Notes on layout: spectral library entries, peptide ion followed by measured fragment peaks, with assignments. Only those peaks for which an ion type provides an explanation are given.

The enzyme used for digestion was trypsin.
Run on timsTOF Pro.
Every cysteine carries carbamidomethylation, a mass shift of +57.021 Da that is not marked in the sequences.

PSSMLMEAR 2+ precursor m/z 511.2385
BEGIN PEAKS
246.152 4 <y2>
254.108 4 <b3-H2O>
272.120 4 <b3>
332.160 8 <int(SML)>
357.184 3 <y3-H2O>
358.163 4 <y3-NH3>
374.168 3 <int(LME)>
375.192 8 <y3>
403.157 5 <b4>
419.187 6 <int(SSML)>
463.196 2 <int(SMLM)>
488.250 4 <a5>
489.207 12 <y4-NH3>
506.234 28 <y4>
516.246 3 <b5>
619.314 60 <y5>
750.352 31 <y6>
819.381 6 <y7-H2O>
820.365 4 <y7-NH3>
837.385 73 <y7>
906.406 3 <y8-H2O>
907.396 4 <y8-NH3>
924.417 100 <y8>
END PEAKS
Chance of being right: 99%